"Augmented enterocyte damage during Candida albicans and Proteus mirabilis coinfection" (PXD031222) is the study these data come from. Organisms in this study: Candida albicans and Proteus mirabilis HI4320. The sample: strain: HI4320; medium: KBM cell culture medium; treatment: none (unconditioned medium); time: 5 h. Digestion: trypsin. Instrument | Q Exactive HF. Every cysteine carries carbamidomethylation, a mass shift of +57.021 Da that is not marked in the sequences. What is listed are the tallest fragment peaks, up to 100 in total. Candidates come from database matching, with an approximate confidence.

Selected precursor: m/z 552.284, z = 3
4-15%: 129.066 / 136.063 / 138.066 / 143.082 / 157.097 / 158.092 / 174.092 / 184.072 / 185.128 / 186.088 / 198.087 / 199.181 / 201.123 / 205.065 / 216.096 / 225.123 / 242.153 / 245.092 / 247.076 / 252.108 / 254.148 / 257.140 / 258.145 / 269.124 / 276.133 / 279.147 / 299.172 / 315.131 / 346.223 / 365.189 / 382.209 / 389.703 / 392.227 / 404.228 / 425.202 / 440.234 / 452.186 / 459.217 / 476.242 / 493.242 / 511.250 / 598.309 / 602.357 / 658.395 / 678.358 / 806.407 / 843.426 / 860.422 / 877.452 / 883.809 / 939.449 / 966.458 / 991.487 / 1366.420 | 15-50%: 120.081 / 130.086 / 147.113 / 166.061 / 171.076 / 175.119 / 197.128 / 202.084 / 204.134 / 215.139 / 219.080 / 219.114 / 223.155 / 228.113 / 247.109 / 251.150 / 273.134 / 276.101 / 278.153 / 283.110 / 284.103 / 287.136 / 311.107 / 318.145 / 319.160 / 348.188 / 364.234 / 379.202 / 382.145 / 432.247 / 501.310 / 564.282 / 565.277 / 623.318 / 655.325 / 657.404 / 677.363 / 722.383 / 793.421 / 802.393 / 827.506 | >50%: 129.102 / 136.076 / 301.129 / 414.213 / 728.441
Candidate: YHIIHNAELANTMK
P(correct): 0.99
Modifications: none; Elemental formula: C73H115N21O21S; Theoretical neutral mass: 1653.8297 Da; Explained intensity: 30%; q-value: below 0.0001; Species: Proteus mirabilis
What each peak is: {"y1-H2O": 129.102, "y1-NH3": 130.086, "imm Y": 136.076, "y1": 147.113, "internal-ANT-H2O": 269.124, "a2": 273.134, "y2": 278.153, "internal-ANT": 287.136, "internal-LAN": 299.172, "b2": 301.129, "internal-NAE": 315.131, "internal-HII": 364.234, "y3": 379.202, "b6^2+": 389.703, "b3": 414.213, "internal-HNAE": 452.186, "y4": 493.242, "y5": 564.282, "y6": 677.363, "y7": 806.407, "y8-NH3": 860.422, "y8": 877.452, "y9": 991.487}
Likely interfering peptide: M[Oxidation]YAVFQSGGK [z=2] - y2 204.134, b2 311.107, y4 348.188, b3 382.145, y6 623.318, y7 722.383, y8 793.421